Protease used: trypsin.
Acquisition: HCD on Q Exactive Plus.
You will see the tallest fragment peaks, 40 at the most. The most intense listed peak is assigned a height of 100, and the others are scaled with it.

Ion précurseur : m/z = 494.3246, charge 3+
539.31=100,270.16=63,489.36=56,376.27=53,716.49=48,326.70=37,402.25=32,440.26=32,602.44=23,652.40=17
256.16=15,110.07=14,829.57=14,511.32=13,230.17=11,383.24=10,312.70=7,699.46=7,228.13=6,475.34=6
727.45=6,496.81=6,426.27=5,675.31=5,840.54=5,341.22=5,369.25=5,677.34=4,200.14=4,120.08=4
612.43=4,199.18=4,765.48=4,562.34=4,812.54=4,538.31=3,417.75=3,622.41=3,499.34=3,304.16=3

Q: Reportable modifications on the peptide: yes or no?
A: Yes - a TMT 6/10/11-plex tag on the N-terminus and a TMT 6/10/11-plex tag on K9.

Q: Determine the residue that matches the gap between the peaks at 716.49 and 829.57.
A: gap=113.08; residue=leucine or isoleucine (L/I); residue mass=113.08

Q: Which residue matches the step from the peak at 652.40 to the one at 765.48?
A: The gap equals 113.08 and corresponds to leucine or isoleucine (L/I), which has a residue mass of 113.08.

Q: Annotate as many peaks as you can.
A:
376.27	y(1) +K(+229.16)
489.36	y(2) +L
602.44	y(3) +L
716.49	y(4) +N
829.57	y(5) +L
402.25	b(2) +(+229.16)-TA
539.31	b(3) +H
270.16	b(3)++
652.40	b(4) +L
326.70	b(4)++
765.48	b(5) +L
383.24	b(5)++
440.26	b(6)++ +N
496.81	b(7)++ +L
699.46	y(4)-NH3
812.54	y(5)-NH3
511.32	a(3)
200.14	int(LN-CO)
228.13	int(LN)
341.22	int(LLN)
110.07	imm H
230.17	cleaved tag

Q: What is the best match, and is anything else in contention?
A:
* (+229.16)-TAHLLNLLK(+229.16)	secure, 99%

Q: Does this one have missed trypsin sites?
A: The peptide contains none.

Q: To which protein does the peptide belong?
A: EDC4-like protein pdc1 beta-propeller domain-containing protein (CTHT_0007720, G0RYS4, Chaetomium thermophilum), residues 140 to 148.

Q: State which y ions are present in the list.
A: y1, y2, y3, y4 and y5.